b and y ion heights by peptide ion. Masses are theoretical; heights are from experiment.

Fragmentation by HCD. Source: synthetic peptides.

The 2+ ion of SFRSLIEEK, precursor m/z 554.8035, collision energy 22
• 147.113 (273) (y1)
• 276.155 (865) (y2)
• 391.209 (42) (b3)
• 405.198 (118) (y3)
• 417.229 (38) (b7^2)
• 481.751 (27) (b8^2)
• 518.282 (37) (y4)
• 591.325 (52) (b5)
• 704.409 (182) (b6)
• 718.398 (41) (y6)
• 833.452 (1000) (b7)
• 962.494 (414) (b8)

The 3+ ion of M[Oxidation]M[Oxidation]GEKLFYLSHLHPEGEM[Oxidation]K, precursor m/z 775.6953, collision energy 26
• 147.113 (269) (y1)
• 294.148 (426) (y2)
• 295.078 (117) (b2)
• 422.187 (182) (y7^2)
• 547.258 (232) (y9^2)
• 685.318 (268) (b11^2)
• 706.308 (1000) (y6)
• 741.860 (401) (b12^2)
• 802.382 (231) (y13^2)
• 810.389 (653) (b13^2)
• 843.367 (658) (y7)
• 869.390 (160) (b7)
• 922.972 (157) (y15^2)
• 951.948 (133) (b16^2)
• 956.451 (267) (y8)
• 1016.469 (593) (b17^2)

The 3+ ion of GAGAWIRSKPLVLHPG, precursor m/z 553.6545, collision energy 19
• 129.066 (50) (b2)
• 173.092 (538) (y2)
• 186.087 (72) (b3)
• 257.124 (114) (b4)
• 310.151 (15) (y3)
• 366.724 (362) (y7^2)
• 443.204 (65) (b5)
• 464.262 (268) (b9^2)
• 474.287 (26) (y9^2)
• 512.788 (23) (b10^2)
• 522.303 (37) (y5)
• 552.338 (40) (y10^2)
• 556.288 (34) (b6)
• 569.330 (13) (b11^2)
• 608.880 (57) (y11^2)
• 635.388 (25) (y6)
• 675.406 (25) (b13^2)
• 701.919 (165) (y12^2)
• 712.389 (53) (b7)
• 732.440 (379) (y7)
• 737.438 (21) (y13^2)
• 743.936 (1000) (b14^2)
• 765.949 (183) (y14^2)
• 927.516 (150) (b9)

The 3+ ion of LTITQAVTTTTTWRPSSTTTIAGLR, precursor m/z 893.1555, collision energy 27
• 215.139 (261) (b2)
• 429.271 (95) (b4)
• 628.366 (73) (b6)
• 630.357 (101) (y12^2)
• 723.397 (82) (y13^2)
• 773.920 (67) (y14^2)
• 874.968 (159) (y16^2)
• 925.492 (314) (y17^2)
• 976.016 (1000) (y18^2)
• 1025.550 (916) (y19^2)
• 1061.069 (859) (y20^2)
• 1103.605 (76) (y11)
• 1125.098 (602) (y21^2)
• 1175.622 (708) (y22^2)
• 1232.164 (199) (y23^2)
• 1232.673 (243) (b12)

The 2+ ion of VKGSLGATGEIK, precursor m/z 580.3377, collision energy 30
• 147.113 (209) (y1)
• 228.171 (150) (b2)
• 260.197 (136) (y2)
• 530.803 (444) (y11^2)
• 547.309 (33) (y5)
• 618.346 (42) (y6)
• 675.367 (189) (y7)
• 788.451 (107) (y8)
• 875.483 (129) (y9)
• 900.479 (43) (b10)
• 932.505 (1000) (y10)
• 1013.563 (45) (b11)

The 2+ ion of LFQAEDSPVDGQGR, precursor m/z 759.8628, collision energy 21
• 175.119 (37) (y1)
• 232.140 (214) (y2)
• 261.160 (220) (b2)
• 360.199 (37) (y3)
• 364.688 (9) (y7^2)
• 389.218 (550) (b3)
• 408.204 (8) (y8^2)
• 417.220 (247) (y4)
• 460.255 (292) (b4)
• 465.717 (5) (y9^2)
• 530.239 (9) (y10^2)
• 532.247 (289) (y5)
• 565.757 (5) (y11^2)
• 589.298 (289) (b5)
• 629.787 (1000) (y12^2)
• 631.316 (36) (y6)
• 703.321 (204) (y13^2)
• 704.325 (270) (b6)
• 728.369 (832) (y7)
• 791.357 (316) (b7)
• 815.401 (495) (y8)
• 888.410 (14) (b8)
• 930.428 (595) (y9)
• 987.478 (98) (b9)
• 1059.470 (454) (y10)
• 1102.505 (88) (b10)
• 1130.507 (590) (y11)
• 1159.527 (20) (b11)
• 1258.566 (135) (y12)
• 1287.585 (66) (b12)
• 1344.607 (16) (b13)
• 1405.634 (7) (y13)

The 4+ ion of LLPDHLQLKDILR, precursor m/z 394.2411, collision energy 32
• 175.119 (291) (y1)
• 227.175 (170) (b2)
• 288.203 (172) (y2)
• 322.708 (45) (y5^2)
• 379.250 (97) (y6^2)
• 401.287 (518) (y3)
• 417.579 (52) (y10^3)
• 443.279 (24) (y7^2)
• 449.930 (347) (y11^3)
• 499.821 (155) (y8^2)
• 516.314 (1000) (y4)
• 568.351 (460) (y9^2)
• 576.314 (11) (b5)
• 625.864 (341) (y10^2)
• 644.409 (411) (y5)
• 674.391 (108) (y11^2)
• 757.493 (371) (y6)
• 885.552 (392) (y7)
• 998.636 (267) (y8)

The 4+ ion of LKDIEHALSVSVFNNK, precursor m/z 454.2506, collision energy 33
• 147.113 (63) (y1)
• 242.186 (76) (b2)
• 261.156 (279) (y2)
• 261.637 (91) (y4^2)
• 311.171 (27) (y5^2)
• 336.522 (32) (b9^3)
• 357.213 (35) (b3)
• 368.703 (83) (b6^2)
• 375.199 (334) (y3)
• 398.556 (10) (b11^3)
• 404.222 (124) (y7^2)
• 447.738 (94) (y8^2)
• 460.764 (112) (b8^2)
• 470.297 (10) (b4)
• 504.280 (256) (y9^2)
• 522.267 (1000) (y4)
• 553.814 (72) (b10^2)
• 597.330 (74) (b11^2)
• 599.340 (22) (b5)
• 621.336 (183) (y5)
• 646.864 (5) (b12^2)
• 708.367 (90) (y6)
• 736.399 (34) (b6)
• 807.436 (78) (y7)
• 894.468 (41) (y8)
• 920.520 (43) (b8)
• 1007.552 (46) (y9)
• 1078.589 (6) (y10)
• 1106.620 (8) (b10)
• 1193.652 (8) (b11)

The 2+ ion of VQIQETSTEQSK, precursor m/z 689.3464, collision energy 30
• 147.113 (118) (y1)
• 228.134 (1000) (b2)
• 234.145 (69) (y2)
• 340.167 (50) (y6^2)
• 341.218 (112) (b3)
• 362.203 (81) (y3)
• 519.241 (61) (y9^2)
• 575.783 (60) (y10^2)
• 592.294 (132) (y5)
• 679.326 (190) (y6)
• 780.373 (289) (y7)
• 909.416 (475) (y8)
• 1037.475 (413) (y9)
• 1150.559 (550) (y10)